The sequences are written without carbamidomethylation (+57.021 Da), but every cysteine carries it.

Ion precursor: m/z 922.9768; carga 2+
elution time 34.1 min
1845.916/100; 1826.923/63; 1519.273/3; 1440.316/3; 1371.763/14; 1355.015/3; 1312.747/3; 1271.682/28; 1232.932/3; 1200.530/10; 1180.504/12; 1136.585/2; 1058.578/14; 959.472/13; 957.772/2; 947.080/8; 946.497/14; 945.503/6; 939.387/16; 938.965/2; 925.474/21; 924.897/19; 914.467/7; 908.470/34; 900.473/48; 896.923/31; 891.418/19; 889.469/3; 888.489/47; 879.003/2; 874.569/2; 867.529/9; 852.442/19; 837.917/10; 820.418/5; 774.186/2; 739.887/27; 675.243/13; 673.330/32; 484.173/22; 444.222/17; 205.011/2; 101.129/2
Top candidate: GIGCSVVNIGSGDIIEVR (0.90)
PTMs: only the fixed ones | Precursor mass error: -3.9 ppm | Bonds covered: 6 of 17 | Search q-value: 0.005 | Source protein: Fimbrin (PDIGIT_LOCUS8514, A0A9W4XKY7) | Protein positions: 263-280 | Observed mass: 1843.939 Da | Order not shown by the fragments: G1-I2, G3-V6, S11-R18
Peak identities:
- 673.330: b_7
- 837.917: y_16++
- 888.489: y_8
- 900.473: b_9
- 914.467: prec-NH3++
- 945.503: y_9
- 1058.578: y_10
- 1271.682: y_12

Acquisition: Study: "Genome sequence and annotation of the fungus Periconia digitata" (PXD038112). The biological source of the sample is Periconia digitata. Conditions of this sample: strain: Y3 (CNCM I-4278); material: mycelium. Peptides were generated by digestion with trypsin. The instrument used was timsTOF Pro.